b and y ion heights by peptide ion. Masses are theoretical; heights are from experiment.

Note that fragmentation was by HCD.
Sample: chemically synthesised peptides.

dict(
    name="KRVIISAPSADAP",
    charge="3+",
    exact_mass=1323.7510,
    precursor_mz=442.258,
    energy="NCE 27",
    m_z=[116.0706, 569.8326, 768.5090, 605.3511, 187.1077, 476.8005, 512.3191, 610.4399, 384.7581, 433.2845, 497.3558, 697.4719, 1138.6578, 952.5938],
    i=[100, 71, 27, 16, 11, 9, 9, 7, 6, 3, 3, 3, 3, 1],
    ion=["y_1", "b_11 2+", "b_7", "b_12 2+", "y_2", "b_9 2+", "b_10 2+", "b_5", "b_7 2+", "b_8 2+", "b_4", "b_6", "b_11", "b_9"]
)

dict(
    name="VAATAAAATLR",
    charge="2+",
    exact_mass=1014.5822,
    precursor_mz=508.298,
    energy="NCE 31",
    m_z=[602.3621, 673.3992, 171.1128, 845.4839, 774.4468, 531.3250, 175.1190, 242.1499, 460.2878, 916.5211, 414.2347, 343.1976, 389.2507, 423.2456, 288.2030, 337.2032, 387.7271],
    i=[100, 94, 92, 87, 70, 55, 48, 30, 27, 26, 25, 13, 8, 6, 5, 3, 3],
    ion=["y_6", "y_7", "b_2", "y_9", "y_8", "y_5", "y_1", "b_3", "y_4", "y_10", "b_5", "b_4", "y_3", "y_9 2+", "y_2", "y_7 2+", "y_8 2+"]
)

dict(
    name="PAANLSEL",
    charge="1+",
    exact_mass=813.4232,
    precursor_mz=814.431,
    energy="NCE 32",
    m_z=[354.1772, 467.2613, 240.1343, 169.0972, 554.2933, 683.3359, 348.1765, 575.3035, 461.2606],
    i=[100, 51, 43, 32, 16, 15, 5, 3, 2],
    ion=["b_4", "b_5", "b_3", "b_2", "b_6", "b_7", "y_3", "y_5", "y_4"]
)